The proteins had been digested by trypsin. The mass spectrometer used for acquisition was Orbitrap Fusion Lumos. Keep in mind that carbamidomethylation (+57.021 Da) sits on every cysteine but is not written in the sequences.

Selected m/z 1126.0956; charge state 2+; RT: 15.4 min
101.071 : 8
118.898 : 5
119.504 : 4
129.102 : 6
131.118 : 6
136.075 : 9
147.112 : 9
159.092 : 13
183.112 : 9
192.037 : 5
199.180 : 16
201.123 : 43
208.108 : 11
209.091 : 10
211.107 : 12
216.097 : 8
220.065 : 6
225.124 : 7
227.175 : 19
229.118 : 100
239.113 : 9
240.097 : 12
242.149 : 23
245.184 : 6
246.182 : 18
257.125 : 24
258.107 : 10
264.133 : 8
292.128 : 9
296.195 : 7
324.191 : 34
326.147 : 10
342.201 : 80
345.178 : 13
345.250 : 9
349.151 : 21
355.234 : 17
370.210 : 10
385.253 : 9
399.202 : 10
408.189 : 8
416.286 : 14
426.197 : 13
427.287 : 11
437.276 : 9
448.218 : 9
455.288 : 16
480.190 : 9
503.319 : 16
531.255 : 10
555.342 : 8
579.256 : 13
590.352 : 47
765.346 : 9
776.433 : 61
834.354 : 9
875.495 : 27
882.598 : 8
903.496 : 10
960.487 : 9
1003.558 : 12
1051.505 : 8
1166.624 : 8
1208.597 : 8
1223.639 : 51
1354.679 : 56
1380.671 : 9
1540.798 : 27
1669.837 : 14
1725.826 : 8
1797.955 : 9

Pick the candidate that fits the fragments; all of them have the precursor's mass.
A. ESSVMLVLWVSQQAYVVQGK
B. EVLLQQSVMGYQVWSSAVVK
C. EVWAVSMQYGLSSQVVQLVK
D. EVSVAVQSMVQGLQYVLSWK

B = EVLLQQSVMGYQVWSSAVVK. Matched fragment ions of the b and y series: 1 for A, 16 for B, 3 for C and 2 for D.

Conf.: secure
Annotated peaks:
- 101.07: immonium Q
- 129.10: y(1)-H2O
- 136.08: immonium Y
- 147.11: y(1)
- 159.09: immonium W
- 199.18: LL-CO internal
- 201.12: a(2)
- 211.11: b(2)-H2O
- 216.10: QS internal
- 227.18: LL internal
- 229.12: b(2)
- 242.15: LQ internal
- 246.18: y(2)
- 257.13: QQ internal
- 264.13: YQ-CO internal
- 292.13: YQ internal
- 324.19: b(3)-H2O
- 342.20: b(3)
- 345.18: SSAV internal
- 345.25: y(3)
- 349.15: GYQ internal
- 355.23: LLQ internal
- 370.21: LQQ internal
- 416.29: y(4)
- 437.28: b(4)-H2O
- 448.22: GYQV internal
- 455.29: b(4)
- 480.19: MGYQ internal
- 503.32: y(5)
- 590.35: y(6)
- 776.43: y(7)
- 875.50: y(8)
- 1003.56: y(9)
- 1166.62: y(10)
- 1223.64: y(11)
- 1354.68: y(12)
- 1540.80: y(14)